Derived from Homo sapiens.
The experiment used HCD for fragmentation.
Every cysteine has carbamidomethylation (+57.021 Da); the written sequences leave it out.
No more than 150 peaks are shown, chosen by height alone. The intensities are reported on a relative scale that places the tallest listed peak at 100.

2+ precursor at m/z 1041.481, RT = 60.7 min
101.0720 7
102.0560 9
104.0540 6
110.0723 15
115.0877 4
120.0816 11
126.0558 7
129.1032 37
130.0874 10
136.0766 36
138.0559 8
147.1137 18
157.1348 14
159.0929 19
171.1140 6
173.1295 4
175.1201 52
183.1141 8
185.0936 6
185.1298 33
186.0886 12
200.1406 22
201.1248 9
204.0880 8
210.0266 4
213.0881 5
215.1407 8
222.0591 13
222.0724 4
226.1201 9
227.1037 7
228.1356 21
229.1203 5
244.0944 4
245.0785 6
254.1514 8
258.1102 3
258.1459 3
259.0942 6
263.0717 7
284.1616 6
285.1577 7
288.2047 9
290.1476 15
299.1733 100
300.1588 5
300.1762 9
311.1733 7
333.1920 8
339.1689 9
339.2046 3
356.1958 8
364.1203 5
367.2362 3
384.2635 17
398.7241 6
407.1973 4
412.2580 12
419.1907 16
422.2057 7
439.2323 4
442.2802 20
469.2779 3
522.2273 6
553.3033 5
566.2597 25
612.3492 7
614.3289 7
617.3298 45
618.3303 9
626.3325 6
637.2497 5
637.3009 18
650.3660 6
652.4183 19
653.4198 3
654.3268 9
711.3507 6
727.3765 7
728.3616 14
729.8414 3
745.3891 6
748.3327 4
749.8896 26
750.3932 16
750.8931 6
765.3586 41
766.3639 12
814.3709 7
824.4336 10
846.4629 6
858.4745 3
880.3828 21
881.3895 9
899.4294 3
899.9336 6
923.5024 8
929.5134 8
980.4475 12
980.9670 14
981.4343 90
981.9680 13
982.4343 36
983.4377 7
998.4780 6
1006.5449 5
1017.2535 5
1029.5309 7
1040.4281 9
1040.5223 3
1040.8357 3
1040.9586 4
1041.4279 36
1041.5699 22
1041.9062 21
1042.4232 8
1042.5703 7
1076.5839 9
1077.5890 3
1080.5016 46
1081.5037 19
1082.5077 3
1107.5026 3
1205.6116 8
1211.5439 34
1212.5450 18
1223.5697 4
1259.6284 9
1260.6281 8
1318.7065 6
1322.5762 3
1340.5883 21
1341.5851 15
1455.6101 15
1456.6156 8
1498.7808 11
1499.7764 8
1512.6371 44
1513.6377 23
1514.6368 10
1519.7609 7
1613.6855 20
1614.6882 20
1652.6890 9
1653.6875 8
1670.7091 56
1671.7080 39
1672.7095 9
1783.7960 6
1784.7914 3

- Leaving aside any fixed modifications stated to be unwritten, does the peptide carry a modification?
  Modifications to report: none.

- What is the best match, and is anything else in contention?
  IANLGTGDEMVTDQAFEDR 99%

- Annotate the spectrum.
  - 175.12: y1
- 290.15: y2
- 419.19: y3
- 566.26: y4
- 637.30: y5
- 765.36: y6
- 880.38: y7
- 981.43: y8
- 1080.50: y9
- 1211.54: y10
- 1340.59: y11
- 1455.61: y12
- 1512.64: y13
- 1613.69: y14
- 1670.71: y15
- 1783.80: y16
- 185.13: b2
- 299.17: b3
- 412.26: b4
- 469.28: b5
- 748.33: y6-17
- 1322.58: y11-18
- 1652.69: y15-18
- 553.30: b6-17
- 157.13: a2
- 384.26: a4
- 171.11: internal LG
- 173.13: internal VT-28
- 183.11: internal VT-18
- 186.09: internal AN
- 200.14: internal NL-28
- 201.12: internal VT
- 228.14: internal NL
- 244.09: internal DQ
- 245.08: internal DE
- 285.16: internal NLG
- 356.20: internal ANLG
- 101.07: immonium Q
- 102.06: immonium E
- 104.05: immonium M
- 120.08: immonium F
- 300.18: b3 M+1
- 766.36: y6 M+1
- 881.39: y7 M+1
- 982.43: y8 M+1
- 983.44: y8 M+2
- 1081.50: y9 M+1
- 1082.51: y9 M+2
- 1212.55: y10 M+1
- 1341.59: y11 M+1
- 1456.62: y12 M+1
- 1513.64: y13 M+1
- 1514.64: y13 M+2
- 1614.69: y14 M+1
- 1653.69: y15-18 M+1
- 1671.71: y15 M+1
- 1672.71: y15 M+2
- 1784.79: y16 M+1

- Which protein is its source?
  Laminin subunit gamma-1 (LAMC1, P11047), residues 1056 to 1074.

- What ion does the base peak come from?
  m/z 299.1733 = b3; the first 3 residues (IAN), charge 1+.

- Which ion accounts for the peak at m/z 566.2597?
  m/z 566.2597 is y4: the last 4 residues (FEDR), charge 1+.

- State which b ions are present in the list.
  b2, b3, b4 and b5.